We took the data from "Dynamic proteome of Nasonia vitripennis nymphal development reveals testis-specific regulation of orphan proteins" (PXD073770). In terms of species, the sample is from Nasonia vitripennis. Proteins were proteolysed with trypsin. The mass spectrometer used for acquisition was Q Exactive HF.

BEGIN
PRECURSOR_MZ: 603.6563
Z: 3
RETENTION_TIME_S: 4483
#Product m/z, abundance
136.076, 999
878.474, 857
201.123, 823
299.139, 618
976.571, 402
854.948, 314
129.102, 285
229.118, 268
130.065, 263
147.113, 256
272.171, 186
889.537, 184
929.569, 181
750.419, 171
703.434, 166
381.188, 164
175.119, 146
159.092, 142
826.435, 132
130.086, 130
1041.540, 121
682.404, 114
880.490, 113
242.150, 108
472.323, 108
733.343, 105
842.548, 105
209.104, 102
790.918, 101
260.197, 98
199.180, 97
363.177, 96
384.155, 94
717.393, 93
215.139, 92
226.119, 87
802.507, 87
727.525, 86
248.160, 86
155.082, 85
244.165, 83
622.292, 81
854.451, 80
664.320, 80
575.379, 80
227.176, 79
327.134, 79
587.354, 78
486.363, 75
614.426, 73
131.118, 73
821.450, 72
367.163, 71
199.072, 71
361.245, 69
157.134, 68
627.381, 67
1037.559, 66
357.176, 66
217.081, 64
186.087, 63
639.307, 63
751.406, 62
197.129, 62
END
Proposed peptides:
  AHTAPWSESDLQLLIK (prob. 99%)
Elemental formula: C82H129N21O25 | Monoisotopic mass: 1807.9468 Da | Mass error: +0.1 ppm | Share of listed intensity explained: 19% | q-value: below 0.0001 | Neutral mass: 1807.947 Da | Order not fixed by the main ion series: A1-H2, P5-W6, S7-E8, S9-L11
Assignments:
- 147.113: y1
- 260.197: y2
- 486.363: y4
- 614.426: y5
- 929.569: y8
- 750.419: y13^2
- 209.104: b2
- 381.188: b4
- 664.320: b6
- 129.102: y1-H2O
- 130.086: y1-NH3
- 363.177: b4-H2O
- 733.343: b7-H2O
- 159.092: imm. W